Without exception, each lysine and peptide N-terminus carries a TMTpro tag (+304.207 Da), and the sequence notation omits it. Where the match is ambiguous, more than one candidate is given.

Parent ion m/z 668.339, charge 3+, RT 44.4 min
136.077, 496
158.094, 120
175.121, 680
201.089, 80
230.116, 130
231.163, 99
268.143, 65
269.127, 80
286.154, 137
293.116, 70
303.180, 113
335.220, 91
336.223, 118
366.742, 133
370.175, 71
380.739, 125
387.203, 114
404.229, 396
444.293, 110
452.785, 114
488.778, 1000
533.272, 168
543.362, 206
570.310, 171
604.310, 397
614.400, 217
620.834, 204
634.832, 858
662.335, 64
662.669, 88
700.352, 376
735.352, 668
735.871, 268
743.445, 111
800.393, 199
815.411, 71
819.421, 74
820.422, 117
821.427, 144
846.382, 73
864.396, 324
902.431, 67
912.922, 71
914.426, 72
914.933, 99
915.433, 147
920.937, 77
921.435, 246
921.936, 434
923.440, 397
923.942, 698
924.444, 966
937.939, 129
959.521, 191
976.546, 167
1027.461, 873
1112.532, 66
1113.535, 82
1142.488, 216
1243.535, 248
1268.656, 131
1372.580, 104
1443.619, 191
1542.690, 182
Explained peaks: 175.121 [y1 +R]; 303.180 [y2 +Q]; 404.229 [y3 +T]; 533.272 [y4 +E]; 604.310 [y5 +A]; 735.352 [y6 +M]; 864.396 [y7 +E]; 1027.461 [y8 +Y]; 1142.488 [y9 +D]; 1243.535 [y10 +T]; 1372.580 [y11 +E]; 1443.619 [y12 +A]; 1542.690 [y13 +V]; 231.163 [b1^2+ +R]; 380.739 [b4^2+ +VAE]; 976.546 [b6 +TD]; 488.778 [b6^2+]; 570.310 [b7^2+ +Y]; 1268.656 [b8 +E]; 634.832 [b8^2+]; 700.352 [b9^2+ +M]; 735.871 [b10^2+ +A]; 800.393 [b11^2+ +E]; 158.094 [y1-NH3]; 286.154 [y2-NH3]; 387.203 [y3-NH3]; 846.382 [y7-H2O]; 543.362 [b2-NH3]; 614.400 [b3-NH3]; 743.445 [b4-NH3]; 959.521 [b6-NH3]; 662.335 [parent-H2O^3+]; 662.669 [parent-NH3^3+]; 201.089 [int(AE)]; 230.116 [int(TQ)]; 293.116 [int(YE)]; 136.077 [Imm-Y]
Assignment: RVAETDYEMAETQR
Confidence: 0.99
Calculated monoisotopic mass: 2001.9750 Da | Matched intensity: 67% | Source protein: Neurofibromin PH domain-containing protein (Nf1, Q3TYD2) | Position in protein: 777-790 | Precursor neutral mass: 2001.995 Da | Stretches of unproven order: none

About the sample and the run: Sample from Mus musculus. The sample: run type: fraction series; material: neocortex; fraction: basic pH fraction 30. The digest was prepared with trypsin. The spectra come from Orbitrap Exploris 480, and fragmentation was by HCD.